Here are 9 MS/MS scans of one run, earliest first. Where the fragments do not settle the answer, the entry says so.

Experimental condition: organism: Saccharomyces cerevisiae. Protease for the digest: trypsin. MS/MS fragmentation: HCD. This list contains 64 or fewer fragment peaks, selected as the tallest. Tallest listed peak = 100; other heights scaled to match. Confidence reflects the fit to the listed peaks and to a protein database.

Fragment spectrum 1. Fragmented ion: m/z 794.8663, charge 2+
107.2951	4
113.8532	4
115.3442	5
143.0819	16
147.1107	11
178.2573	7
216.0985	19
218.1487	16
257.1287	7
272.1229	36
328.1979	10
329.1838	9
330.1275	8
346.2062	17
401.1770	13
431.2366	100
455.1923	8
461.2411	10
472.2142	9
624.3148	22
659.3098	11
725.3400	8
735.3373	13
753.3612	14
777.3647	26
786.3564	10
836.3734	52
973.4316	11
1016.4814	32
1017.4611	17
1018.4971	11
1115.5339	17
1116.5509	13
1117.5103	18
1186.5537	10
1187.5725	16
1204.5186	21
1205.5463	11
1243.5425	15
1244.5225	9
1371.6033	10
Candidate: AAELSGSHPDYN[+0.9840]QAK
How sure: very high, 99%
Ions assigned:
836.3734	y7
272.1229	b3
1204.5186	y11
1117.5103	y10
346.2062	y3
218.1487	y2
143.0819	b2
1243.5425	b12
753.3612	b8
735.3373	b8-18
973.4316	y8
147.1107	y1
659.3098	y12(2+)
786.3564	parent-17(2+)
1371.6033	b13
328.1979	y3-18
461.2411	y4
329.1838	y3-17

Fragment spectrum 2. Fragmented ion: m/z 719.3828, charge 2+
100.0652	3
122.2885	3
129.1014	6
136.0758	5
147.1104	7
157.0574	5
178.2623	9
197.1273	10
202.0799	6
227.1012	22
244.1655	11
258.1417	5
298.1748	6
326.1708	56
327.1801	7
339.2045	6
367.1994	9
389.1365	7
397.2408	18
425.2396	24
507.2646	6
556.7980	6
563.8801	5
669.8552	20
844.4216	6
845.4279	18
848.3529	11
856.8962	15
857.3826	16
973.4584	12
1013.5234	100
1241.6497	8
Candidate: VPEVPAPTKNEEK
How sure: very high, 99%
Ions assigned:
1013.5234	y9
326.1708	b3
425.2396	b4
227.1012	int PE
669.8552	y12(2+)
397.2408	a4
845.4279	y7
197.1273	b2
367.1994	int PAPT
1241.6497	y11
147.1104	y1
507.2646	y9(2+)
129.1014	y1-18
556.7980	y10(2+)
298.1748	a3
258.1417	y2-18

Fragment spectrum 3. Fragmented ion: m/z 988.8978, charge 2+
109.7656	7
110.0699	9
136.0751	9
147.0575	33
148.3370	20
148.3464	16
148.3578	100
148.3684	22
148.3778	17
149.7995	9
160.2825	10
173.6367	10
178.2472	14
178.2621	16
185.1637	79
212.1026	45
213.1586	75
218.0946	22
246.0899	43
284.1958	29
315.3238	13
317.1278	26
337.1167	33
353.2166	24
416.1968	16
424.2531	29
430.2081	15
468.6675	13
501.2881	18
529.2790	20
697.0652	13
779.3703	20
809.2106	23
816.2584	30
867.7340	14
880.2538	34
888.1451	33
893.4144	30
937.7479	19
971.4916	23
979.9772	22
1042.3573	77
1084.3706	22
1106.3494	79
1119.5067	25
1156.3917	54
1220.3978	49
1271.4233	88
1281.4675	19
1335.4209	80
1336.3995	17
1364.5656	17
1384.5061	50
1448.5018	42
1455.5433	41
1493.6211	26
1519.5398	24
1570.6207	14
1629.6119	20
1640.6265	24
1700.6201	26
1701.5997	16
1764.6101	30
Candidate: VIAC[+71.0371]AIDNPEAC[+71.0371]EM[+15.9949]C[+71.0371]SG and a sodium ion in place of a proton (+21.982 Da), position not fixed by the fragments
How sure: low, 40%
Ions assigned:
1271.4233	y11-64
1335.4209	y11
185.1637	a2
1106.3494	y9
1042.3573	y9-64
213.1586	b2
1156.3917	y10-64
1384.5061	y12-64
1220.3978	y10
1448.5018	y12
1455.5433	y13-64
880.2538	y7
337.1167	y3
816.2584	y7-64
1764.6101	y15
284.1958	b3
1493.6211	b13
1700.6201	y15-64
317.1278	int AC[+71.0371]A
1519.5398	y13
809.2106	y6
529.2790	b5
430.2081	int IAC[+71.0371]A

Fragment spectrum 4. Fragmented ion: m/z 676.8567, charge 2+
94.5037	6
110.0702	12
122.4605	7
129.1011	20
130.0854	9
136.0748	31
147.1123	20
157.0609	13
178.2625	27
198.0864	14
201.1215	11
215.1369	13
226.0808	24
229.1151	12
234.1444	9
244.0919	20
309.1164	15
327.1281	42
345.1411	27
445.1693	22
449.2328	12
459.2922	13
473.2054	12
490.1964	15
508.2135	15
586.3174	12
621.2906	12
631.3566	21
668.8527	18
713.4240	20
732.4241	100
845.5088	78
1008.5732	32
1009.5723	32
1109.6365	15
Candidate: [+42.0106]-SNTYITTAGAALK
How sure: high, 90%
Ions assigned:
732.4241	y8
845.5088	y9
327.1281	b3-18
1009.5723	y10 13C
1008.5732	y10
136.0748	Imm-Y
345.1411	b3
226.0808	b2-18
147.1123	y1
129.1011	y1-18
244.0919	b2
490.1964	b4-18
1109.6365	y11
215.1369	int IT
459.2922	y5
621.2906	b5
130.0854	y1-17

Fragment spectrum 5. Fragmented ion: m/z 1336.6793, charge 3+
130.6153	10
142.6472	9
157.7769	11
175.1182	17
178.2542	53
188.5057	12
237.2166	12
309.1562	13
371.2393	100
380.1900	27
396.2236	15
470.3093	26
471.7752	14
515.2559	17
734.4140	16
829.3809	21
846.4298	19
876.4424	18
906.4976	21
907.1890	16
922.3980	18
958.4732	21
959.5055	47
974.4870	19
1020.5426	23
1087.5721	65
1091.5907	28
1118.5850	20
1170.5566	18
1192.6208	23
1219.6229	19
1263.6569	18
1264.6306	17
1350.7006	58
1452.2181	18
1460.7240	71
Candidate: IPVAQTSYVQPPNAPSYQSVQGGSSISATANTATYVPVR isolated at M+1
How sure: high, 90%
Ions assigned:
371.2393	y3
1460.7240	y29(2+)
1087.5721	b10
1350.7006	y13
959.5055	b9
1091.5907	y10
380.1900	int PPNA
470.3093	y4
1020.5426	y9
1192.6208	y11
906.4976	y8
1263.6569	y12
1170.5566	y23-17(2+)
876.4424	y18(2+)
1452.2181	y29-17(2+)
175.1182	y1
1264.6306	b12-17
734.4140	y6
396.2236	int PVAQ
309.1562	int PPN

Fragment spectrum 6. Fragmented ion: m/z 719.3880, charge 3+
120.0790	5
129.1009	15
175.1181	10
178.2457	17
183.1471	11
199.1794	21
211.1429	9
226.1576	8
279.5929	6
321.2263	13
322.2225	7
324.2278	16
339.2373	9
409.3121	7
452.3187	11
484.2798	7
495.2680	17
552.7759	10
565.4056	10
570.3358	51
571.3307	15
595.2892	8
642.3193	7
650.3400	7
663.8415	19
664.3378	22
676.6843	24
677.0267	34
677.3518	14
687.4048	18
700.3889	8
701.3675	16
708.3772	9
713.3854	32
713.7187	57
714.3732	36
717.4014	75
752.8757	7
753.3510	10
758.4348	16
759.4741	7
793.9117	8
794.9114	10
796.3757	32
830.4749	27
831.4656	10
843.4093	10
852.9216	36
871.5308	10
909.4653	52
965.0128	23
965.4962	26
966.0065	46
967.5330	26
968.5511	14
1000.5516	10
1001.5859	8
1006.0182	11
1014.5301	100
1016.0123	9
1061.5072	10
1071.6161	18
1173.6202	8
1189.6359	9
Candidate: KPILISAAEEDHIFPANLR, carrying a sodium ion in place of a proton (+21.982 Da) at an undetermined site
How sure: high, 90%
Ions assigned:
1014.5301	y18(2+)
717.4014	y6
713.7187	parent-17(3+)
909.4653	y16(2+)
570.3358	y5
966.0065	y17(2+)
852.9216	y15(2+)
796.3757	y14(2+)
713.3854	parent-18(3+)
830.4749	y7
967.5330	y8
676.6843	y18(3+)
664.3378	b12(2+) 13C
663.8415	b12(2+)
495.2680	int HIFP
324.2278	int PIL
321.2263	b3-18
1006.0182	y18-17(2+)
452.3187	b4
183.1471	int PI-28
565.4056	b5
175.1181	y1
552.7759	y9(2+)
339.2373	b3
211.1429	int PI
700.3889	y6-17
793.9117	b14(2+)
226.1576	b2
752.8757	y13(2+)
484.2798	y8(2+)
120.0790	Imm-F

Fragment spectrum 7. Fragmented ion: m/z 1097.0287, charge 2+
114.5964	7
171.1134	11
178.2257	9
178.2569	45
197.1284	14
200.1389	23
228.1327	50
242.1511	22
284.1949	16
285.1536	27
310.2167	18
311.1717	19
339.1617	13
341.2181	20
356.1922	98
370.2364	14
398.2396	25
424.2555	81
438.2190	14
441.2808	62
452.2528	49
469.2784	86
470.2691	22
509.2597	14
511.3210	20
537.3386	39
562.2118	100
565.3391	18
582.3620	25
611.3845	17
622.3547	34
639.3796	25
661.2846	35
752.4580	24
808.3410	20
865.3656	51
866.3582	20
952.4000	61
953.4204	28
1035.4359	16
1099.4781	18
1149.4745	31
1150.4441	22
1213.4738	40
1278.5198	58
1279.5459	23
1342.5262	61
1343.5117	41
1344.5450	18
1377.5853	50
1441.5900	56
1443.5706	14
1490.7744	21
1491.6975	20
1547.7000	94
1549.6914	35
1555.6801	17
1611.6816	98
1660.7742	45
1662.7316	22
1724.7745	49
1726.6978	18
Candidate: AGINILGLVENMSGFVC[+71.0371]PNC[+71.0371]
How sure: high, 90%
Ions assigned:
356.1922	b4
1611.6816	y14
469.2784	b5
441.2808	a5
1342.5262	y11
1441.5900	y12
452.2528	b5-17
1724.7745	y15
1213.4738	y10
622.3547	b7-17
285.1536	int GIN
639.3796	b7
582.3620	b6
398.2396	int GINI
752.4580	b8
242.1511	b3
341.2181	int INI
565.3391	b6-17
611.3845	a7
284.1949	int ILG
339.1617	b4-17

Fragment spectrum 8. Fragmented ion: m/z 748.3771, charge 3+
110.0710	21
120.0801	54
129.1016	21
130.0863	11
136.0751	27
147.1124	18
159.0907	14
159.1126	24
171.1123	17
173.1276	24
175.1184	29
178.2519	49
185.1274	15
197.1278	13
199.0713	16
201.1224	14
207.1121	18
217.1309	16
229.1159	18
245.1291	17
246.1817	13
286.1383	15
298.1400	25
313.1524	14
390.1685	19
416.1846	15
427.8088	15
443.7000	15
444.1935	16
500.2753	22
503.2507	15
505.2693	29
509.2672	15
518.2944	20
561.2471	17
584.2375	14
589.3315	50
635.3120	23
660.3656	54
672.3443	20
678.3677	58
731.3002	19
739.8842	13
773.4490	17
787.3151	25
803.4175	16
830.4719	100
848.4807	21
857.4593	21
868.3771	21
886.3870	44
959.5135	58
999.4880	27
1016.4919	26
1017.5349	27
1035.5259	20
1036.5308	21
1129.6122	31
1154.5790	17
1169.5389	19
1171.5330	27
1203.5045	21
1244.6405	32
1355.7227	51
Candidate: [+42.0106]-SGDKGDANVIDGLEGLAATIER
How sure: low, 55%
Ions assigned:
830.4719	y8
959.5135	y9
660.3656	y6
589.3315	y5
886.3870	b9
1244.6405	y12
1129.6122	y11
175.1184	y1
1171.5330	b12
999.4880	b10
787.3151	b8
500.2753	y4-18
868.3771	b9-18
518.2944	y4
773.4490	y7
286.1383	int IDG
443.7000	b9(2+)
584.2375	b6-18

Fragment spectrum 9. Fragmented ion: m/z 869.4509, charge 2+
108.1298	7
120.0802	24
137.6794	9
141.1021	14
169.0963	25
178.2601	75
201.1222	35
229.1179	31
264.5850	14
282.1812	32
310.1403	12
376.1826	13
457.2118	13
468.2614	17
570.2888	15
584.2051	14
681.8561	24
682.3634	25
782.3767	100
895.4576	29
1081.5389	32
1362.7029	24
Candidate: DLFPALWIPDLFM[+31.9898]K
How sure: high, 90%
Ions assigned:
782.3767	y6
201.1222	a2
282.1812	int PAL
1081.5389	y8
229.1179	b2
895.4576	y7
169.0963	int PA
682.3634	y11(2+) 13C
681.8561	y11(2+)
120.0802	Imm-F
1362.7029	y11
468.2614	int PALW
570.2888	y4
141.1021	int PA-28
376.1826	b3
457.2118	y3
310.1403	y2